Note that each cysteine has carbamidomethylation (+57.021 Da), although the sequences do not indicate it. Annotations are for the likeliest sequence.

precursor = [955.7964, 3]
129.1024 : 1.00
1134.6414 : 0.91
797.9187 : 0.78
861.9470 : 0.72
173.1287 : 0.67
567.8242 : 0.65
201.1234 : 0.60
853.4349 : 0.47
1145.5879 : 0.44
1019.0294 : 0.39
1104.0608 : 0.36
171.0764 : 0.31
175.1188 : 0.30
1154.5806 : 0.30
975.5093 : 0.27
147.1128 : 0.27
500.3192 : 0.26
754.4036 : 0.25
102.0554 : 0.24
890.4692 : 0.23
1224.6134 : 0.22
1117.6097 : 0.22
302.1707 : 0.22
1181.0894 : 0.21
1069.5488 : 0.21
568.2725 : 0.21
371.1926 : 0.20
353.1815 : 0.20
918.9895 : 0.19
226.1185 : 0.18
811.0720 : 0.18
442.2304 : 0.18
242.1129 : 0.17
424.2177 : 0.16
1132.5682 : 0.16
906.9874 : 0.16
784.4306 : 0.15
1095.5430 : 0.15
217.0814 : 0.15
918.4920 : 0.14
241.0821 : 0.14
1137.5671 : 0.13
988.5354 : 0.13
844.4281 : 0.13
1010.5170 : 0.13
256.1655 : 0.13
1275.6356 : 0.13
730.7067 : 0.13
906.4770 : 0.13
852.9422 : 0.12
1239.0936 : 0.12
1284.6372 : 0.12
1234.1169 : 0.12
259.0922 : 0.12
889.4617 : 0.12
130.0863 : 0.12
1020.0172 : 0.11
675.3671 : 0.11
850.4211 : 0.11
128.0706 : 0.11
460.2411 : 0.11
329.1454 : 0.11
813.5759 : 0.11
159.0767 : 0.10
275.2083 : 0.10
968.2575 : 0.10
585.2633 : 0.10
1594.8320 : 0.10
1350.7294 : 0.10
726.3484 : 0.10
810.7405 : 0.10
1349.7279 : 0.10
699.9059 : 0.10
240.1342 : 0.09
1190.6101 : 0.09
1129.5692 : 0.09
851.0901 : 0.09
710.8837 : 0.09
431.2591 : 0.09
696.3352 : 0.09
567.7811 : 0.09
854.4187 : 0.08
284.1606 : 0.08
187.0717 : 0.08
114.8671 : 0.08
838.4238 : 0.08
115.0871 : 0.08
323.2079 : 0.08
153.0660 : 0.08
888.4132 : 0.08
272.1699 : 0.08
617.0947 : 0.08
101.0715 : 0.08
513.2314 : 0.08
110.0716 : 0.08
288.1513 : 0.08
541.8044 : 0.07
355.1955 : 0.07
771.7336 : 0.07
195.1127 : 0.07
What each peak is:
147.1128 y1 +K
431.2591 y4 +GQV
784.4306 y7 +PQQ
1134.6414 y10 +PPR
567.8242 y10^2
1349.7279 y12 +SQ
675.3671 y12^2
710.8837 y13^2 +A
754.4036 y14^2 +S
1594.8320 y15 +S
797.9187 y15^2
861.9470 y16^2 +Q
918.4920 y17^2 +I
975.5093 y18^2 +N
1019.0294 y19^2 +S
1069.5488 y20^2 +T
1239.0936 y23^2 +ATS(+79.97)
201.1234 b2 +SL
302.1707 b3 +T
460.2411 b5 +SA
129.1024 y1-H2O
130.0863 y1-NH3
1117.6097 y10-NH3
852.9422 y16-H2O^2
853.4349 y16-NH3^2
1010.5170 y19-NH3^2
1104.0608 y21-H3PO4^2
1154.5806 y22-H3PO4^2
284.1606 b3-H2O
371.1926 b4-H2O
442.2304 b5-H2O
173.1287 a2
159.0767 internal SA
195.1127 internal PP
226.1185 internal QP
101.0715 imm Q
918.9895 y17^2 M+1
1350.7294 y12 M+1
Ranked matches:
* SLTSATS(+79.97)TSNIQSSASQPPRPQQGQVK [0.90]
* SLTSAT(+79.97)STSNIQSSASQPPRPQQGQVK [0.05]
These differ only in where the modification sits.
Modified residues: phosphorylation on S7
Matched intensity: 57%
Species: Homo sapiens
Neutral mass: 2864.367 Da
Order not fixed by the main ion series: S1-L2, T6-S7, S16-Q17, P18-R20, P21-Q23, G24-V26

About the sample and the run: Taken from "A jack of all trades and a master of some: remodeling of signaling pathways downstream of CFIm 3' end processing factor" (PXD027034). The origin of the sample is Homo sapiens. The sample: material: cultured cells (cell line). The data come from Q Exactive HF.